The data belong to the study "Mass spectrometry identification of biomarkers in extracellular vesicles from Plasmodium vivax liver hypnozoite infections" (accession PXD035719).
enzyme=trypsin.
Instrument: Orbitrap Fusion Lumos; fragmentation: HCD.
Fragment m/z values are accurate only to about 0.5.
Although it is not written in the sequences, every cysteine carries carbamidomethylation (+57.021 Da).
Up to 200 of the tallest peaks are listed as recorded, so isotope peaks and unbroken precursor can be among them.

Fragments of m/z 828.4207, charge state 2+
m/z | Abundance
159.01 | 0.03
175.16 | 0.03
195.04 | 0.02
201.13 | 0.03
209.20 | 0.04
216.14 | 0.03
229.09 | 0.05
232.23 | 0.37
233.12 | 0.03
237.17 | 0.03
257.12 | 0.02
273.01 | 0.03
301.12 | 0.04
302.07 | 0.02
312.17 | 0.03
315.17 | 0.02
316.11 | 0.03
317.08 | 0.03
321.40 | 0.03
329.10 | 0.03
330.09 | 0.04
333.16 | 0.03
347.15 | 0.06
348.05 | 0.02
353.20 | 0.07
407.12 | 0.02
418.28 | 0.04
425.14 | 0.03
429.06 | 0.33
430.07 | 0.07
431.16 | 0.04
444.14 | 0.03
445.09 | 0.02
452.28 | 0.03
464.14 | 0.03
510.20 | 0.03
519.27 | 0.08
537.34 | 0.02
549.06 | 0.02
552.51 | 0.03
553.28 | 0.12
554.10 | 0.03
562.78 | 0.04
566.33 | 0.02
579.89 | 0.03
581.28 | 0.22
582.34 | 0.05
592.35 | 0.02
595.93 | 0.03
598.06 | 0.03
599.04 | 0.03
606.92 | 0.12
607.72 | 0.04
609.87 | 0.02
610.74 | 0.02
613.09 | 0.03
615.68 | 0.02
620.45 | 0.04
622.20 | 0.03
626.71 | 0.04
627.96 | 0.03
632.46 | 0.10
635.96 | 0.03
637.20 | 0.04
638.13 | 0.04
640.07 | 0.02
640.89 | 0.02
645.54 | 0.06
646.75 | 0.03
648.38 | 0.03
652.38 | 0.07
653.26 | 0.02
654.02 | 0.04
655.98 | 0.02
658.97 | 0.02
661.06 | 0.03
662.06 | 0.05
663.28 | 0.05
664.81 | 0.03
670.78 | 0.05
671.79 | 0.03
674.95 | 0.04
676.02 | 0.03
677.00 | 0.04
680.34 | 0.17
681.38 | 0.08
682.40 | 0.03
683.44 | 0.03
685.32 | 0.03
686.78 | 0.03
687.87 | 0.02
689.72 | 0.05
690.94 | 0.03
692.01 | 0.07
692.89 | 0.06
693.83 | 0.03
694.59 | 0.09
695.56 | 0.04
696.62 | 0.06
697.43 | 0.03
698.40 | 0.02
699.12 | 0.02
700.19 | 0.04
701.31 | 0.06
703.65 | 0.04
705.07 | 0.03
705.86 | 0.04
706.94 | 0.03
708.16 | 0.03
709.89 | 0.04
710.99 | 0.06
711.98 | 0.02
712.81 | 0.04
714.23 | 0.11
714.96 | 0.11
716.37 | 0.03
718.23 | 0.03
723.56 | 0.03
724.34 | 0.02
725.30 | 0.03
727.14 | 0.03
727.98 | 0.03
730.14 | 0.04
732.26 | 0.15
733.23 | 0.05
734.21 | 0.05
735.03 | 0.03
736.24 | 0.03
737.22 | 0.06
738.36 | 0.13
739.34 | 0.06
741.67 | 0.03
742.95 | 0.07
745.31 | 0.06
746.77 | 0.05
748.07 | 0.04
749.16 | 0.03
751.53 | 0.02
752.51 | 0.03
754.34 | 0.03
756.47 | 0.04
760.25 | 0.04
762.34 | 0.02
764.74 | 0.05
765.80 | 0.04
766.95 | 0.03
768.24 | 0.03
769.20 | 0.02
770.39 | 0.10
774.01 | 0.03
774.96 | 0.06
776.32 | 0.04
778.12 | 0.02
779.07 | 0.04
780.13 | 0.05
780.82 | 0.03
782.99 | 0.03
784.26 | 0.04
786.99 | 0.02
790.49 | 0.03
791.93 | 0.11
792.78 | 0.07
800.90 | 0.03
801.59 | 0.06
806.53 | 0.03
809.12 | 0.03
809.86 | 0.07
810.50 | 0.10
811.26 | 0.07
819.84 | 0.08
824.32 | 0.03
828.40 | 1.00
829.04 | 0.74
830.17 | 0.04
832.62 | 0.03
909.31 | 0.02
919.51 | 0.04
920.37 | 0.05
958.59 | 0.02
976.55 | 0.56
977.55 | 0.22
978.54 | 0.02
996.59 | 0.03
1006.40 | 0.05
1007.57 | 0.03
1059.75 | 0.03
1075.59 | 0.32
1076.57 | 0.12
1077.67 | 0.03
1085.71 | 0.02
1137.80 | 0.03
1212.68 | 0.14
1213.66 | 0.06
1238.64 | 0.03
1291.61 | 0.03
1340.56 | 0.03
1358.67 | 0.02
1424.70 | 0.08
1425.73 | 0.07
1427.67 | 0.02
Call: VESQHVGSSILTAN[+0.9840]GR
Conf.: 99%
Also possible: -
Modifications: deamidation on N14
Theoretical neutral mass: 1654.8275 Da
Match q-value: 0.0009
Fragment annotation:
175.16: y1
232.23: y2
347.15: y3
418.28: y4
519.27: y5
632.46: y6
745.31: y7
919.51: y9
976.55: y10
1075.59: y11
1212.68: y12
606.92: y12^2+
670.78: y13^2+
229.09: b2
316.11: b3
444.14: b4
581.28: b5
680.34: b6
824.32: b8
1238.64: b12
1424.70: b14
201.13: a2
553.28: a5
652.38: a6
582.34: b5 isotope
681.38: b6 isotope
977.55: y10 isotope
1076.57: y11 isotope
1213.66: y12 isotope
1425.73: b14 isotope